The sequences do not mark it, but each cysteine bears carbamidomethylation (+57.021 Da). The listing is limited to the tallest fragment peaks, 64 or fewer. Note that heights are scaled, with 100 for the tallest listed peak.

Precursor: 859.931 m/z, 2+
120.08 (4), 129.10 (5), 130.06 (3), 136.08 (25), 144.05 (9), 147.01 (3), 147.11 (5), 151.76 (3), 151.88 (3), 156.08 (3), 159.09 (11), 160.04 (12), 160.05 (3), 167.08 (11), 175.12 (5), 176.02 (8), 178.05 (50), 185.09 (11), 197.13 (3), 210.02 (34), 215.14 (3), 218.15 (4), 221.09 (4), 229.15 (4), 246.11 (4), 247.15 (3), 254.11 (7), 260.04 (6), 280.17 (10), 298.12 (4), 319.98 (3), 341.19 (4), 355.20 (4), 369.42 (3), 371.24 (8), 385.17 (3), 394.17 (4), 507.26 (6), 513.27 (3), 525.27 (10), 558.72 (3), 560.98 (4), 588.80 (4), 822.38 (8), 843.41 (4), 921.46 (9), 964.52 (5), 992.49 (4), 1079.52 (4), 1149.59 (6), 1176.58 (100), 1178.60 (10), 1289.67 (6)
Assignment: TGSPSLPSAVACGYPVR
How sure: 0.99
Close rivals: none close
Theoretical neutral mass: 1717.8458 Da
Bonds covered: 9 of 16
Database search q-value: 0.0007
Source protein: Predicted gene, 56924 (Gm56924, A0A8V5KY98)
Protein positions: 91-107
Precursor neutral mass: 1717.847 Da
Termini: one end was not made by the enzyme
Assignments:
m/z 1176.58: y11
m/z 136.08: Y immonium
m/z 525.27: b6-H2O
m/z 921.46: y8
m/z 822.38: y7
m/z 371.24: y3
m/z 1289.67: y12
m/z 175.12: y1
m/z 246.11: b3
m/z 992.49: y9
m/z 1079.52: y10
m/z 355.20: int. PSAV
m/z 588.80: y11++

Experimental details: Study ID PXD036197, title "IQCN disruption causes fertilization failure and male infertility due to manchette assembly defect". The sample was taken from Mus musculus. Recorded for this sample: strain: C57BL/6J; material: testis; time: 8 weeks of age; extract: calmodulin immunoprecipitation eluate. Proteins were digested with trypsin. Data acquired on Q Exactive HF. Where isotope peaks gave a fragment's charge, it was converted to its singly charged m/z.